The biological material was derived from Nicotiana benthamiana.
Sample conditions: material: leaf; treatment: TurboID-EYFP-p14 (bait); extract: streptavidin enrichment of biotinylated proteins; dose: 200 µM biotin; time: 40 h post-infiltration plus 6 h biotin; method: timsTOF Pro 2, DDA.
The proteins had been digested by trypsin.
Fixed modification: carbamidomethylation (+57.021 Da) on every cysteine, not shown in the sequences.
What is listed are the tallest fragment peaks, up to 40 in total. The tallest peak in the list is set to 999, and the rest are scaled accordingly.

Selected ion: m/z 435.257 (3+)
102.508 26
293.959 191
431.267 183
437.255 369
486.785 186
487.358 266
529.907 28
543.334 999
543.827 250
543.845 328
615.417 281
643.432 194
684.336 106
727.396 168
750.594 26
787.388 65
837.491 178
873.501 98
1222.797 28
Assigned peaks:
- y4, 487.358
- y5, 615.417
- y7, 873.501
- y7++, 437.255
- y8++, 486.785
- y9++, 543.334
- b4, 431.267
Likeliest peptide: AFLVEEQKIVK [near certain]
Chemical formula: C61H102N14O17
Intensity explained: 60%
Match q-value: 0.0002
Observed mass: 1302.749 Da
Order not fixed by the main ion series: A1-F2, K8-K11